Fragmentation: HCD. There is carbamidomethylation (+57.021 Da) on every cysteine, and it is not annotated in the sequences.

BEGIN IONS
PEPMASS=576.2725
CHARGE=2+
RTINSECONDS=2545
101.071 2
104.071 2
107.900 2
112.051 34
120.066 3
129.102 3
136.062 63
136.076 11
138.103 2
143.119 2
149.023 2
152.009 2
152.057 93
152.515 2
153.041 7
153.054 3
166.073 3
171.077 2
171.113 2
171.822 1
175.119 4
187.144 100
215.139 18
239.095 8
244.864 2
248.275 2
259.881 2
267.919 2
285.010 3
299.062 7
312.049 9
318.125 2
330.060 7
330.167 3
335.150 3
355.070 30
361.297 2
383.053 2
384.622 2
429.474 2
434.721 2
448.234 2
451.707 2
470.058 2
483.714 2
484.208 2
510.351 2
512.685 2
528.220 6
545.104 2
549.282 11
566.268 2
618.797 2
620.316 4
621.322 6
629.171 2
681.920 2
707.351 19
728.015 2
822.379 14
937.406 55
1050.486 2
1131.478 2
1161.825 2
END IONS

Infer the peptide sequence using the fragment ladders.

A precursor at m/z 576.2725 with charge 2+ means a neutral mass of 1150.530 Da.

y ions: C-terminus first, starting mass water plus a proton (19.018):
y1 175.119: +156.101 = R
y2 335.150: +160.031 = C(+57.02)
y3 448.234: +113.084 = L/I
y4 549.282: +101.048 = T
y5 620.316: +71.034 = A
y6 707.351: +87.035 = S
y7 822.379: +115.028 = D
y8 937.406: +115.027 = D
y9 1050.486: +113.080 = L/I
Going from the last y ion to the whole peptide (MH+): 101.05 = T

b series (read from the N-terminus; start 1.007, a proton):
b2 215.139: +214.132 = a gap that could be L/I + T
b3 330.167: +115.028 = D

The peptide matched here is TLDDSATICR; its mass is calculated as 1150.529 Da. Telling L from I takes more than these masses.

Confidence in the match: very high, 99%
Annotated peaks: y1 (175.119), a2 (187.144), b2 (215.139), y2-NH3 (318.125), b3 (330.167), y2 (335.150), y3 (448.234), y4 (549.282), y5 (620.316), y6 (707.351), y7 (822.379), y8 (937.406), y9 (1050.486)